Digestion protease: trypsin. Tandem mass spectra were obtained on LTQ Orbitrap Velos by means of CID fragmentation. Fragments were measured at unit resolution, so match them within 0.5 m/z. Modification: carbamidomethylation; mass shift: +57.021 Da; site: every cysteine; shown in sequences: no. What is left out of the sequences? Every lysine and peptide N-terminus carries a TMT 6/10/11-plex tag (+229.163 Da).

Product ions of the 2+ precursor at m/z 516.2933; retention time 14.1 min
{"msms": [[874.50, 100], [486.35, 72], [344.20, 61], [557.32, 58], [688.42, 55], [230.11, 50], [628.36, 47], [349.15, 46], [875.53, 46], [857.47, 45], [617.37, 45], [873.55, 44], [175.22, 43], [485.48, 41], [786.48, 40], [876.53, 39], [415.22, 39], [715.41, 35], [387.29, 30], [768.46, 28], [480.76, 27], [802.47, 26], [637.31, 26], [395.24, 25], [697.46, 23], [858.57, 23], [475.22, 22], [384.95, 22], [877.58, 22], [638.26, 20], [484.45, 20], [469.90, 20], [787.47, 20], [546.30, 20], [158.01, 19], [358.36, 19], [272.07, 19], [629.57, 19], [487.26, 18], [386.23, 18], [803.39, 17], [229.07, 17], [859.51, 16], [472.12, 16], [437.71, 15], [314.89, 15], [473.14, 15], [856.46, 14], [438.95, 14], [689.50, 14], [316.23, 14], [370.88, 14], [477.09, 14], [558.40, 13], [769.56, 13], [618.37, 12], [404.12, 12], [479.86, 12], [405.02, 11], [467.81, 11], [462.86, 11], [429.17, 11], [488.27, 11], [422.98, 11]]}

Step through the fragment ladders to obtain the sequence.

The precursor ion (m/z 516.2933, charge 2+) has a neutral mass of 1030.572 Da.

Beginning at water plus a proton (19.018), read the y ions from the C-terminus:
y1 175.22: +156.20 = R
y 404.12: +228.90 = a mass that would fit D + N, or Q + T
y 475.22: +71.10 = A
y 546.30: +71.08 = A
y 617.37: +71.07 = A
y 688.42: +71.05 = A
Whole peptide (MH+) minus the last y ion: 343.16 = N with the terminal +229.16

Beginning at a proton (1.007), read the b ions from the N-terminus:
b1 344.20: +343.19 = N with the terminal +229.16
b2 415.22: +71.02 = A
b3 486.35: +71.13 = A
b4 557.32: +70.97 = A
b5 628.36: +71.04 = A
b6 715.41: +87.05 = S
b7 786.48: +71.07 = A
b8 857.47: +70.99 = A
From the last b ion to the whole peptide (MH+ - H2O): 156.10 = R

With a calculated mass of 1030.572 Da, NAAAASAAR is the matched peptide.

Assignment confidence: 99%
Peak identities:
- y1, 175.22
- a1, 316.23
- b1, 344.20
- y4-H2O, 386.23
- a2, 387.29
- y4, 404.12
- b2, 415.22
- y5, 475.22
- b3, 486.35
- b3 13C, 487.26
- y6, 546.30
- b4, 557.32
- b4 13C, 558.40
- y7, 617.37
- y7 13C, 618.37
- b5, 628.36
- y8, 688.42
- y8 13C, 689.50
- b6-H2O, 697.46
- b6, 715.41
- b7-H2O, 768.46
- b7-H2O 13C, 769.56
- b7, 786.48
- b7 13C, 787.47
- b8, 857.47
- b8 13C, 858.57